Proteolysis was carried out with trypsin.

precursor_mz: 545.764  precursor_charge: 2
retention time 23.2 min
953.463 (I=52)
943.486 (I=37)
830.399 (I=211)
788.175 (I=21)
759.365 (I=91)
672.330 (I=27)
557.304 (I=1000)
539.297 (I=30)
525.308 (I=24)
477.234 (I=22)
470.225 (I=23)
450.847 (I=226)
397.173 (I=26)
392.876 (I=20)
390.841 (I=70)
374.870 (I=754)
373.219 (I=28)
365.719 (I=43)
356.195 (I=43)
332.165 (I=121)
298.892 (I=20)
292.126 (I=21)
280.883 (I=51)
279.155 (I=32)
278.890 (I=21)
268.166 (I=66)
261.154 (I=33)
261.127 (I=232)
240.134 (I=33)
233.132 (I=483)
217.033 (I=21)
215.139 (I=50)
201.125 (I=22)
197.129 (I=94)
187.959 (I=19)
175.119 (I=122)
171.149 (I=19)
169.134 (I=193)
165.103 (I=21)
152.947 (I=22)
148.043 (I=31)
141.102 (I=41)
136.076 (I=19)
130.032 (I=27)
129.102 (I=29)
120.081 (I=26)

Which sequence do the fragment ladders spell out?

The precursor has m/z 545.764 and charge 2+, which gives a neutral mass of 1089.513 Da.

We read the y series from the C-terminus, starting from water plus a proton (19.018):
y1 175.119: +156.101 = R
y3 373.219: +198.100 = a gap that may be P + T (this step gives no order)
y5 557.304: +184.085 = a gap that may be P + S (this step gives no order)
y6 672.330: +115.026 = D
y7 759.365: +87.035 = S
y8 830.399: +71.034 = A
y9 943.486: +113.087 = L/I
Gap between the last y ion and the whole peptide (MH+): 147.03 = M(+15.99)

b series, read from the N-terminus, starting from a proton (1.007):
b2 261.127: +260.120 = a gap that may be L/I + M(+15.99), or P + Y (this step gives no order)
b3 332.165: +71.038 = A

So far the sequence reads M(ox)LASD[gap 184.085][gap 198.100]R, with masses in place of the unread parts. I and L are not distinguished.

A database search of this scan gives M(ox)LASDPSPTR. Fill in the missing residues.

184.085: PS, 184.085 by calculation
198.100: PT, 198.100 by calculation
The peptide's calculated mass is 1089.512 Da.

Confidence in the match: 0.99
Assigned peaks:
- 175.12: y1
- 197.13: b2-CH4SO
- 233.13: a2
- 261.13: b2
- 268.17: b3-CH4SO
- 279.16: y5²⁺
- 332.17: b3
- 356.20: y3-NH3
- 373.22: y3
- 397.17: internal-DPSP
- 470.23: b5-CH4SO
- 539.30: y5-H2O
- 557.30: y5
- 672.33: y6
- 759.37: y7
- 830.40: y8
- 943.49: y9